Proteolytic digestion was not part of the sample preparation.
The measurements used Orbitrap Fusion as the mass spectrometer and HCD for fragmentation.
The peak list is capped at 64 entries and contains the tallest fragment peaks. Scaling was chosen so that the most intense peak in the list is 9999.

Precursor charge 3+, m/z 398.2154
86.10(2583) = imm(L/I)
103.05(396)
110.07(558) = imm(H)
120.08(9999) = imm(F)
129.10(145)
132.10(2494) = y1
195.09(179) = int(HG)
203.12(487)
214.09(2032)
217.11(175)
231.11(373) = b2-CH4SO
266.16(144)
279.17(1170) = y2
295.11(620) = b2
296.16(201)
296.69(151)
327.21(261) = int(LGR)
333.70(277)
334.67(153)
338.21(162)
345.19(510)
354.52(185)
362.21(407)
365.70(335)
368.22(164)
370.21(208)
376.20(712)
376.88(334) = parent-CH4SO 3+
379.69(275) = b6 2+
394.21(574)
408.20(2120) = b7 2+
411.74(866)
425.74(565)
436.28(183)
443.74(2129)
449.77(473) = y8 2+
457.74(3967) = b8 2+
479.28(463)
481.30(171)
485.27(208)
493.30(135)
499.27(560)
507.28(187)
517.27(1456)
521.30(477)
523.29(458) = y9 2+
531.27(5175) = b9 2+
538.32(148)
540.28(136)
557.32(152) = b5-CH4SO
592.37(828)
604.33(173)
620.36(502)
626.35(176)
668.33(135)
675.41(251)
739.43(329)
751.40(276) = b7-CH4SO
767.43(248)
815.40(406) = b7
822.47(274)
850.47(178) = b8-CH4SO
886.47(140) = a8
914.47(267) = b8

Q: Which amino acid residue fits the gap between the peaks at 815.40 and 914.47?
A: The difference is 99.07, which corresponds to valine (V), residue mass 99.07.

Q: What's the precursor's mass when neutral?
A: With 1.00728 as the proton mass, (m/z − 1.00728) × 3 = 1191.624 Da.

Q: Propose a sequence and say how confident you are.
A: FM[+15.9949]LGRHGVFL 0.99

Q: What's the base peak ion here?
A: m/z 120.08, ion imm(F), the immonium ion of phenylalanine.